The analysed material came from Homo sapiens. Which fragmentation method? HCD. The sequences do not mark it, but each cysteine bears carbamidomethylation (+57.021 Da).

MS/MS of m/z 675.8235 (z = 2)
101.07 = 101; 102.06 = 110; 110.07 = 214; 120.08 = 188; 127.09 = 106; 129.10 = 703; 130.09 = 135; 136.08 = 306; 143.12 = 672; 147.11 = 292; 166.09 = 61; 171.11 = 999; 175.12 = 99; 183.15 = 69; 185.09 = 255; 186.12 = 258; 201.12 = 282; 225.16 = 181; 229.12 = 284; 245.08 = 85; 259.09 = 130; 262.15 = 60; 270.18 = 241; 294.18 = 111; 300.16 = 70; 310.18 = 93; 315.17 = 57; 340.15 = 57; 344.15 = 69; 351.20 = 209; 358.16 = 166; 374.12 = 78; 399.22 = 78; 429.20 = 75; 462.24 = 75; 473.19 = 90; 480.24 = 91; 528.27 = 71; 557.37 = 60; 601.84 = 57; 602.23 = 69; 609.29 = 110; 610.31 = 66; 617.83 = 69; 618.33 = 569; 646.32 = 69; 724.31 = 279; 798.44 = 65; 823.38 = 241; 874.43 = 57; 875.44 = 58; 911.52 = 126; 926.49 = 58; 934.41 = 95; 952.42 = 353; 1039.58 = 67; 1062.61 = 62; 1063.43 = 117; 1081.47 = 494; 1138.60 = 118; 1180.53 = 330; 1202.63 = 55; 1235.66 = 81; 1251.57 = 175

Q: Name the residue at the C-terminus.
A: Phenylalanine [F].

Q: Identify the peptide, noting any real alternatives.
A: {"VAVEEVDEEGKF": "99%"}

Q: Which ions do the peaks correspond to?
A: y1 = 166.09, y2 = 294.18, y3 = 351.20, y4 = 480.24, y5 = 609.29, y6 = 724.31, y7 = 823.38, y8 = 952.42, y9 = 1081.47, y10 = 1180.53, y11 = 1251.57, b2 = 171.11, b3 = 270.18, b4 = 399.22, b5 = 528.27, y4-H2O = 462.24, y8-H2O = 934.41, a2 = 143.12, int GK = 186.12, int VE-CO = 201.12, int VE = 229.12, int DE = 245.08, int EE = 259.09, int AVE = 300.16, int EGK = 315.17, int VEE-H2O = 340.15, int EVD = 344.15, int VEE = 358.16, int DEE = 374.12, int AVEE = 429.20, int EEVD = 473.19, E immonium = 102.06, F immonium = 120.08

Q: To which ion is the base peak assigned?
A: At m/z 171.11: b2, corresponding to the first 2 residues (VA), charge 1+.

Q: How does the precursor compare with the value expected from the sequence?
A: Calc. m/z 675.8248, error -1.9 ppm.

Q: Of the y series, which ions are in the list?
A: y1, y2, y3, y4, y5, y6, y7, y8, y9, y10 and y11.